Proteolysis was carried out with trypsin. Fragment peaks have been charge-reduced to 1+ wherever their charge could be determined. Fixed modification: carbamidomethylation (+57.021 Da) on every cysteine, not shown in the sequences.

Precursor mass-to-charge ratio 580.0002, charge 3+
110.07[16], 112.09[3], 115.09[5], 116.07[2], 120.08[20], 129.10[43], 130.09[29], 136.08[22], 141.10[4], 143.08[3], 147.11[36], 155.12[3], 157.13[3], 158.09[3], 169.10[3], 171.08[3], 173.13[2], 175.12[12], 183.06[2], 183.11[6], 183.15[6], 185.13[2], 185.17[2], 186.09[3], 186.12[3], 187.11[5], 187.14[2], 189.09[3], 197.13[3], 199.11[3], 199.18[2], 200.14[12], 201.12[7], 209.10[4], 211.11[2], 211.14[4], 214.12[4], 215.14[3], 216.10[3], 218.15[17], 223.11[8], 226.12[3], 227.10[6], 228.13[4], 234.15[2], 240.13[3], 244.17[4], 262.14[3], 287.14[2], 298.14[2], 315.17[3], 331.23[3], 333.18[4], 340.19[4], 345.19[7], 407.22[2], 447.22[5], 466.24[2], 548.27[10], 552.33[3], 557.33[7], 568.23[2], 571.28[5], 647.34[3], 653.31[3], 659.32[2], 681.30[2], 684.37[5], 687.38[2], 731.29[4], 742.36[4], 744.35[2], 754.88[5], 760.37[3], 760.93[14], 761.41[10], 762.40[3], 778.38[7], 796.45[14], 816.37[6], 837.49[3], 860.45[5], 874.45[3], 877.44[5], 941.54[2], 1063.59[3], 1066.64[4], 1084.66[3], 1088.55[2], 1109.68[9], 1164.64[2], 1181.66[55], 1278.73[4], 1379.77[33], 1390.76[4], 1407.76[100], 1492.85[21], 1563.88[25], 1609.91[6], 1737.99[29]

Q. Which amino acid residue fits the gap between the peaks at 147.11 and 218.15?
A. The observed gap, 71.04, agrees with the residue mass of alanine (A), 71.04.

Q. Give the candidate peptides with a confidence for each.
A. STRPELLIRDPEIAK [99%]

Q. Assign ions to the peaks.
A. y1 = 147.11, y2 = 218.15, y3 = 331.23, y5 = 557.33, y8 = 941.54, b2 = 189.09, b3 = 345.19, b5 = 571.28, b6 = 684.37, b9 = 1066.64, b10 = 1181.66, b12 = 1407.76, b13(2+) = 760.93, b14(2+) = 796.45, y1-H2O = 129.10, y1-NH3 = 130.09, y2-H2O = 200.14, y2-NH3 = 201.12, b2-H2O = 171.08, b10-NH3 = 1164.64, a12 = 1379.77, prec = 1737.99, internal PEL = 340.19, immonium R-NH3 = 112.09

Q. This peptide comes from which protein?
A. unspecific monooxygenase (S4VDQ0, Spodoptera frugiperda), residues 74 to 88; the same sequence is also encoded elsewhere (other genes: 2).

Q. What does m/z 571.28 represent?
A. The peak at m/z 571.28 is b5: the first 5 residues (STRPE), charge 1+.

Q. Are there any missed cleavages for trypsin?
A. missed=1; after R9.